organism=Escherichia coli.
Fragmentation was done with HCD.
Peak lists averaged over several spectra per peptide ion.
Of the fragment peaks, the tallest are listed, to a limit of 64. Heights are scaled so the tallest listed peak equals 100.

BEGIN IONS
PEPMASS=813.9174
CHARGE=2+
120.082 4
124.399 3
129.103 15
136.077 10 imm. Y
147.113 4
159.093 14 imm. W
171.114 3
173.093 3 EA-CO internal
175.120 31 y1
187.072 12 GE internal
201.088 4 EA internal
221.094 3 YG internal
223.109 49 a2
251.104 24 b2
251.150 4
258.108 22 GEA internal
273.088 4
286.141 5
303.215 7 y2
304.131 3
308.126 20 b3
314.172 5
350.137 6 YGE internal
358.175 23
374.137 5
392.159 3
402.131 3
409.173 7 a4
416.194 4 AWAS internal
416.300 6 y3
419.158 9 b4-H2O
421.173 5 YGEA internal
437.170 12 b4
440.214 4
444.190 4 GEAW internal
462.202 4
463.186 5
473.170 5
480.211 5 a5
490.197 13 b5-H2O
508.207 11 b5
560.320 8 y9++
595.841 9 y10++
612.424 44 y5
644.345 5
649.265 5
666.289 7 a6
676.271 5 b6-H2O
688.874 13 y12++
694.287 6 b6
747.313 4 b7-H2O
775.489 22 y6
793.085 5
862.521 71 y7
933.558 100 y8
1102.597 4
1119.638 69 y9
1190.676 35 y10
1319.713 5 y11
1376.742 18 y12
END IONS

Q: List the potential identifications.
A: SYGEAWASYPVLKR
How sure: 99%
Could also be: n/a

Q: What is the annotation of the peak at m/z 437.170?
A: You are looking at b4 at m/z 437.170, which corresponds to the first 4 residues (SYGE), charge 1+.

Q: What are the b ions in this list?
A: b2, b3, b4, b5 and b6.